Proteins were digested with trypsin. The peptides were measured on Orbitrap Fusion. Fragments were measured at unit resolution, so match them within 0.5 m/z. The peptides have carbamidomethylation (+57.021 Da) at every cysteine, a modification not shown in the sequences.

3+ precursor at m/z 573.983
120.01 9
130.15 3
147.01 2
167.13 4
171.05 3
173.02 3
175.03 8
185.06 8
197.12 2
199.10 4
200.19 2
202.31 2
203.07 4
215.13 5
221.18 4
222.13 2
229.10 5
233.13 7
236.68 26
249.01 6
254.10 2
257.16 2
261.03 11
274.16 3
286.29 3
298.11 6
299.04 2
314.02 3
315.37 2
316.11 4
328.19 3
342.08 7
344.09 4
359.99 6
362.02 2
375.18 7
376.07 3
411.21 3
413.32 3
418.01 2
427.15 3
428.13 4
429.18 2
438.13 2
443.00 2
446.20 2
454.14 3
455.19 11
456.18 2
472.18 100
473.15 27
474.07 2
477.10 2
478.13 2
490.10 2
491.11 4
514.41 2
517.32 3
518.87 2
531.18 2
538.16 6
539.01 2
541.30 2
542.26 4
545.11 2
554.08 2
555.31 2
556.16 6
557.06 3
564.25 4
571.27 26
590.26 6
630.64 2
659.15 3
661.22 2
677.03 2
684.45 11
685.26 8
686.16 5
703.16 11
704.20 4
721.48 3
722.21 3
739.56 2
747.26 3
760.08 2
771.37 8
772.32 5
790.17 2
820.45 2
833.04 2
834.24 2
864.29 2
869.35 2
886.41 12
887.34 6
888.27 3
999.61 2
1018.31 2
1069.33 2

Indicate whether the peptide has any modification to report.
Nope.

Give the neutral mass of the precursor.
1718.927 Da, the result of (m/z minus 1.00728) times 3.

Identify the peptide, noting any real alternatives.
EMVLTFIDSLVPTVR
Assignment confidence: confident

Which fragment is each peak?
175.03 = y1 | 274.16 = y2 | 375.18 = y3 | 472.18 = y4 | 236.68 = y4^2 | 571.27 = y5 | 684.45 = y6 | 771.37 = y7 | 886.41 = y8 | 261.03 = b2 | 359.99 = b3 | 342.08 = b3-H2O | 556.16 = b5-H2O | 455.19 = b4-H2O or y4-NH3 | 120.01 = immonium F | 772.32 = y7 M+1 | 887.34 = y8 M+1

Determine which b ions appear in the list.
b2 and b3.

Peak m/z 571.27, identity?
At m/z 571.27 the ion is y5, which denotes the last 5 residues (VPTVR), charge 1+.

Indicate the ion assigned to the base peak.
The ion observed at m/z 472.18 is y4. It represents the last 4 residues (PTVR), charge 1+.

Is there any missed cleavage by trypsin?
No site was missed.